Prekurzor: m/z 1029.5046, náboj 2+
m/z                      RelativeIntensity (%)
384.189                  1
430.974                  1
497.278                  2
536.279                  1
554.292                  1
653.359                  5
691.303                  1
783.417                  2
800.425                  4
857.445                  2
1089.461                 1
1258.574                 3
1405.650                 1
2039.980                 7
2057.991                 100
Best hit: TPNALGVFGYSFLEENGSR [good, 90%]
PTMs: none | Monoisotopic mass: 2056.9854 Da | Precursor mass error: +4.5 ppm | Cleavages seen: 7 of 18 | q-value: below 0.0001 | Species: Caulobacter vibrioides | Precursor neutral mass: 2056.995 Da
Interpreted peaks: prec (2057.991); b7 (653.359); b8 (800.425); y11 (1258.574); b9 (857.445); b5 (497.278); b8-NH3 (783.417); y6 (691.303); b6 (554.292); b6-H2O (536.279); y12 (1405.650); b4 (384.189)

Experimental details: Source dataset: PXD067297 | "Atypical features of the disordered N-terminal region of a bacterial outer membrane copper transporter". The sample analysed here came from Caulobacter vibrioides NA1000. Recorded for this sample: strain: NA1000; medium: PYE. The digest was prepared with trypsin. MS used: timsTOF Pro.